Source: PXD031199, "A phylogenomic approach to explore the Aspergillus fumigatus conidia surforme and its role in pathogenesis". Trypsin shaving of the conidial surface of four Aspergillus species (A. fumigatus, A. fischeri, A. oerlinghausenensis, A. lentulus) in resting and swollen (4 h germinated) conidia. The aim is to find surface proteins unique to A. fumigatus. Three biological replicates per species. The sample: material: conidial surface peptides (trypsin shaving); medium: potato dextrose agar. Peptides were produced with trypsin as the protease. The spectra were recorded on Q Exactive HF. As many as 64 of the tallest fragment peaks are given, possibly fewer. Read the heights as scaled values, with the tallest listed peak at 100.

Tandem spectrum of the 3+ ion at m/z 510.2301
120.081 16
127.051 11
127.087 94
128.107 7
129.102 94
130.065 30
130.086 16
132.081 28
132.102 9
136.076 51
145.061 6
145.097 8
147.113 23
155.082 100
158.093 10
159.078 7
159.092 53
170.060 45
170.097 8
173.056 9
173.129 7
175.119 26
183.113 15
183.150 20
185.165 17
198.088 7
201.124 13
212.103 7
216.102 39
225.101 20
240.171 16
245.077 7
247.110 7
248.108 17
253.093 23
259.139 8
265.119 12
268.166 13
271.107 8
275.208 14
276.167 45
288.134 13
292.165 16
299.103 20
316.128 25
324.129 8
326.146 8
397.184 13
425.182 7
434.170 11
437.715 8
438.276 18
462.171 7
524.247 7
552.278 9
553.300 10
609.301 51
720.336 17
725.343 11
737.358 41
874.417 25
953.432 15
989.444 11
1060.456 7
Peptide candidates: {"WEYPGGNGDDYKK": 0.95}
Theoretical neutral mass: 1527.6630 Da; Precursor mass error: +3.6 ppm; Matched intensity: 26%; Backbone bonds with an ion: 7 of 12; Precursor neutral mass: 1527.668 Da; Cleavage: one end was not made by the enzyme
Ion assignments:
120.081 16 ?
127.051 11 ?
127.087 94 ?
128.107 7 ?
129.102 94 y(1)-H2O
130.065 30 ?
130.086 16 y(1)-NH3
132.081 28 ?
132.102 9 ?
136.076 51 imm. Y
145.061 6 ?
145.097 8 ?
147.113 23 y(1)
155.082 100 ?
158.093 10 ?
159.078 7 ?
159.092 53 imm. W
170.060 45 ?
170.097 8 ?
173.056 9 ?
173.129 7 ?
175.119 26 ?
183.113 15 ?
183.150 20 ?
185.165 17 ?
198.088 7 ?
201.124 13 ?
212.103 7 ?
216.102 39 ?
225.101 20 ?
240.171 16 ?
245.077 7 ?
247.110 7 ?
248.108 17 ?
253.093 23 ?
259.139 8 ?
265.119 12 ?
268.166 13 ?
271.107 8 ?
275.208 14 y(2)
276.167 45 ?
288.134 13 a(2)
292.165 16 ?
299.103 20 ?
316.128 25 b(2)
324.129 8 ?
326.146 8 ?
397.184 13 ?
425.182 7 ?
434.170 11 ?
437.715 8 ?
438.276 18 y(3)
462.171 7 ?
524.247 7 ?
552.278 9 ?
553.300 10 y(4)
609.301 51 ?
720.336 17 ?
725.343 11 y(6)
737.358 41 ?
874.417 25 ?
953.432 15 y(9)
989.444 11 ?
1060.456 7 ?